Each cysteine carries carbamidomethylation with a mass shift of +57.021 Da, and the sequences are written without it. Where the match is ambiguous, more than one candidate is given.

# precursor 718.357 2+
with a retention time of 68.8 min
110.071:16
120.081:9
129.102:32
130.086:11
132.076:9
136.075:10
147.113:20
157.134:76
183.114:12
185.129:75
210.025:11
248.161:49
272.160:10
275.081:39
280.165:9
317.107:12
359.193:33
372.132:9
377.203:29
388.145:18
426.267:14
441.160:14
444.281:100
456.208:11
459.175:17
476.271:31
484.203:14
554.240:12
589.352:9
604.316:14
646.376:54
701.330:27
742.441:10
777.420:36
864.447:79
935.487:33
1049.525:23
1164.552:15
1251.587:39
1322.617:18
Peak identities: 129.102 y1-H2O | 130.086 y1-NH3 | 147.113 y1 | 157.134 a2 | 185.129 b2 | 248.161 y2 | 272.160 b3 | 317.107 int. SDN | 359.193 y3-H2O | 377.203 y3 | 388.145 int. ASDN | 476.271 y4 | 484.203 b5-NH3 | 589.352 y5 | 646.376 y6 | 777.420 y7 | 864.447 y8 | 935.487 y9 | 1049.525 y10 | 1164.552 y11 | 1251.587 y12 | 1322.617 y13
Proposed peptides:
1. IASDNASMGLVETK (99%)
Modified residues: none; Molecular formula: C59H102N16O23S; Explained intensity: 68%; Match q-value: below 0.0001; Source protein: Methylglutaconyl-CoA hydratase, mitochondrial (DPMN_129777, A0A9D4H6G6); Protein positions: 157-170; Precursor neutral mass: 1434.699 Da; Residues whose order the peaks leave open: none

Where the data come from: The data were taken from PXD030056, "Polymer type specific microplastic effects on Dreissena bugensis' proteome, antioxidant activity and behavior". This sample is of Dreissena rostriformis bugensis origin. The sample: material: digestive gland. For digestion, trypsin was used. Instrument used: Q Exactive HF-X.